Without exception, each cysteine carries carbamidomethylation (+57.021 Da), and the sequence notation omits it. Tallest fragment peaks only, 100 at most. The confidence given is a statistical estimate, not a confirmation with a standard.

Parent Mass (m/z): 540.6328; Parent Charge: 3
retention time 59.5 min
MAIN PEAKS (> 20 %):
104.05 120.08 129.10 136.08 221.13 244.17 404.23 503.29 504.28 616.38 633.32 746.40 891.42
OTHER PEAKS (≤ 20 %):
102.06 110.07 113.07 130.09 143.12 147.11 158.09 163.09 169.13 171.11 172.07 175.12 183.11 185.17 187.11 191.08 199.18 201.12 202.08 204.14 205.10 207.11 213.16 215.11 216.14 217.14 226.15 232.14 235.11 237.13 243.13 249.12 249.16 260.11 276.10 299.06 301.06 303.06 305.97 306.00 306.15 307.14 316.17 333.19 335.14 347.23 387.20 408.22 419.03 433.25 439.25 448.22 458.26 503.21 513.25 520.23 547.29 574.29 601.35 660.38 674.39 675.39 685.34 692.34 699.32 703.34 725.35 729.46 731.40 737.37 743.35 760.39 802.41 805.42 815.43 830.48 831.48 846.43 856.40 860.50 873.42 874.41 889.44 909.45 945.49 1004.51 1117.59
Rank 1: SKELTSNMILVATGR
Probability correct: 0.95
Elemental formula: C68H122N20O23S
Calculated mass: 1618.8712 Da
Precursor mass error: +3.3 ppm
Source protein: Pyridine nucleotide-disulphide oxidoreductase, class I (CD630_30090, Q184K0)
Organism: Clostridioides difficile
Peak labels: {"102.06": "imm. E", "104.05": "imm. M", "158.09": "y1-NH3", "175.12": "y1", "215.11": "y2-NH3", "216.14": "b2", "232.14": "y2", "316.17": "y3-NH3", "333.19": "y3", "387.20": "y4-NH3", "404.23": "y4", "458.26": "b4", "503.29": "y5", "616.38": "y6", "729.46": "y7", "743.35": "b7-NH3", "760.39": "b7", "860.50": "y8", "873.42": "b8-H2O", "874.41": "b8-NH3", "891.42": "b8", "1004.51": "b9", "1117.59": "b10"}

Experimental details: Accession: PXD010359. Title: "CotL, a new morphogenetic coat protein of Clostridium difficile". In terms of species, the sample is from Clostridioides difficile 630. Conditions of this sample: strain: 630; material: spores; extract: total spore proteins, urea 8 M. The peptides come from proteins digested with trypsin. How were the spectra acquired? On Q Exactive HF, using HCD.